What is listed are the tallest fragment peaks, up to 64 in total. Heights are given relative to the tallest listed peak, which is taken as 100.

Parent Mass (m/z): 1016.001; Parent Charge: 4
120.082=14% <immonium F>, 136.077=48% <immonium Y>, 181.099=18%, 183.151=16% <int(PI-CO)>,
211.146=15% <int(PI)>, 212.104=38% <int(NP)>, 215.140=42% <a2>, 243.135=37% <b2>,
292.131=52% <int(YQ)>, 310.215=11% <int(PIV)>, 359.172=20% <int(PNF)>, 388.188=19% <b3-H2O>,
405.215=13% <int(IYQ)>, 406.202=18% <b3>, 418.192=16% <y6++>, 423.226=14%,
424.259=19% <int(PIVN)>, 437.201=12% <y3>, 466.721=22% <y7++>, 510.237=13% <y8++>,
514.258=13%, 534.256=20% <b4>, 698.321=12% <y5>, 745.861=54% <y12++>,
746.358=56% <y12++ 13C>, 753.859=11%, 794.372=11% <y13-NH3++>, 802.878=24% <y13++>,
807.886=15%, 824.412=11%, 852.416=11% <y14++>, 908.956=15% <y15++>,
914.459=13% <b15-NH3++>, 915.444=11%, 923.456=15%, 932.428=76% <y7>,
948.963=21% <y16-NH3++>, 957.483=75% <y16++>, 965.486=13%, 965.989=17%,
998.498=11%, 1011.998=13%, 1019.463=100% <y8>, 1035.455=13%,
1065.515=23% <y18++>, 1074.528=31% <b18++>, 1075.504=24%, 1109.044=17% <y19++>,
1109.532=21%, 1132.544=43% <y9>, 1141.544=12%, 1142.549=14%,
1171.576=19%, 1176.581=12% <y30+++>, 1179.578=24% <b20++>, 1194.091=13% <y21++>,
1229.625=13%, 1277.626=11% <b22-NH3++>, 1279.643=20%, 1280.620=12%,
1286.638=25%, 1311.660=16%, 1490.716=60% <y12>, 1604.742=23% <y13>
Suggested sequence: EIYQPW(ox)HTFKDNVGISTDPIVNPNFISPHNFMMR - 0.45 or EIYQPWH(ox)TFKDNVGISTDPIVNPNFISPHNFMMR - 0.20 or EIYQP(ox)WHTFKDNVGISTDPIVNPNFISPHNFMMR - 0.05
Neutral mass: 4059.975 Da

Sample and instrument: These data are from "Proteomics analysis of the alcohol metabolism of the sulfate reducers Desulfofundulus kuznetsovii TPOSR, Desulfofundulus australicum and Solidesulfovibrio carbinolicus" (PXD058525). Sample details: material: cells; genotype: wild type; treatment: electron donor: methanol; dose: 20 mM; medium: sulfate basal medium with cobalt and vitamin B12; time: mid-exponential phase. Proteins were cut into peptides with trypsin. Setup: Orbitrap Exploris 480, HCD.